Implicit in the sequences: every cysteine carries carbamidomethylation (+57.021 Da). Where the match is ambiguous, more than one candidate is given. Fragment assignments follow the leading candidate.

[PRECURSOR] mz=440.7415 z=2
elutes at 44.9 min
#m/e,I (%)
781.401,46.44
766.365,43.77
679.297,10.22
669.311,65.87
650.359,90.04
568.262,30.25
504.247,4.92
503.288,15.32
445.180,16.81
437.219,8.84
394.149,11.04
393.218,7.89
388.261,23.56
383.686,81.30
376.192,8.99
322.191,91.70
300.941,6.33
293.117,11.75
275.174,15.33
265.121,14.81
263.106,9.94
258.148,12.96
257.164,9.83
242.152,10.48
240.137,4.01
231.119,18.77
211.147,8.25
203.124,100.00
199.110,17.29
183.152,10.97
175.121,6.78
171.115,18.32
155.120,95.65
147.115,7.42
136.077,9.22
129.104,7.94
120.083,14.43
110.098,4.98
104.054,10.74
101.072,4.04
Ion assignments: imm Q 101.072, imm M 104.054, imm F 120.083, y_1-H2O 129.104, y_1 147.115, a_2 203.124, b_2 231.119, y_2-H2O 257.164, y_2-NH3 258.148, y_2 275.174, int. FDL 376.192, y_3 388.261, int. MFD 394.149, y_4 503.288, y_5 650.359, y_6 781.401
Proposed sequence: VMFDLQK, secure, 99%
Elemental formula: C40H65N9O11S | Error: +18.2 ppm | Share of listed intensity explained: 40% | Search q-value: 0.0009 | Organism: Carnobacterium maltaromaticum | Order not shown by the fragments: none
Likely interfering peptide: IPTMDFR/2 at m/z 440.23, with y_1 175.121, b_2 211.147, y_2 322.191, y_3 437.219, y_4 568.262, y_5 669.311, y_6 766.365

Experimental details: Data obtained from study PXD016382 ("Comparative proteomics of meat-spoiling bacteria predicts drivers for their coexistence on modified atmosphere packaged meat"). Digestion was done with trypsin. Fragment spectra were generated by HCD and measured on Q Exactive HF-X.